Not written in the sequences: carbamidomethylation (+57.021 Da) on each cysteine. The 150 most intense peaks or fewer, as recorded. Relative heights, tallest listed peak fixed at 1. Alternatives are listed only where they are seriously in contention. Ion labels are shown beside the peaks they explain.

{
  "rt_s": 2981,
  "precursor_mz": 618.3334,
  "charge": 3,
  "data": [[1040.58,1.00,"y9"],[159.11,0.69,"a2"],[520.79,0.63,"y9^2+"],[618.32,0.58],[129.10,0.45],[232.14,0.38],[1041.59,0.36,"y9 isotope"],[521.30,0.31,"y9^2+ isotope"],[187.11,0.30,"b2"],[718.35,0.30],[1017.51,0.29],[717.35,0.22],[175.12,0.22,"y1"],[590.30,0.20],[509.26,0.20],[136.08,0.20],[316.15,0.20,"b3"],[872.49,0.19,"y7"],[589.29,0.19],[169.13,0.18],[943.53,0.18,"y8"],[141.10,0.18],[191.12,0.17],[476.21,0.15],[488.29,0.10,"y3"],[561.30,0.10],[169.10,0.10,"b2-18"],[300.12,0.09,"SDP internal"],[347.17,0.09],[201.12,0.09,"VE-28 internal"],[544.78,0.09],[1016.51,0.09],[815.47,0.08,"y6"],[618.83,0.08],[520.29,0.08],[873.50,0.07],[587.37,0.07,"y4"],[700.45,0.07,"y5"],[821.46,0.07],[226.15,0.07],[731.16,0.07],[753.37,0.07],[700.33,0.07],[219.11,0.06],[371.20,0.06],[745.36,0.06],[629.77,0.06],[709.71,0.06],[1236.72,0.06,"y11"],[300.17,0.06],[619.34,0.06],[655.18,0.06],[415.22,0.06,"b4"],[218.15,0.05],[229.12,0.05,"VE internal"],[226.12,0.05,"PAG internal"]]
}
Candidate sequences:
1. SVEVSDPVPAGDLVK(+114.04)AR, 0.90
Theoretical neutral mass: 1851.9690 Da; Mass error: +5.0 ppm; Cleavages seen: 12 of 16; From protein: Protein-glutamine gamma-glutamyltransferase 2 (Tgm2, P21981); Species: Mus musculus; Order not shown by the fragments: S1-V2, S5-D6, P7-V8, K15-A16

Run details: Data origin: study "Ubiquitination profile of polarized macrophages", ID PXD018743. Sampled organism(s): Mus musculus. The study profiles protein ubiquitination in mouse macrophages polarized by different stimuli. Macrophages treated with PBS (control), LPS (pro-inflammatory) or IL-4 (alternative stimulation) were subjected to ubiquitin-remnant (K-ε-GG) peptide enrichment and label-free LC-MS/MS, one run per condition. The sample: material: macrophages; treatment: interleukin-4; extract: K-ε-GG ubiquitin remnant peptide enrichment. Cleaved with trypsin. Setup: Q Exactive, HCD.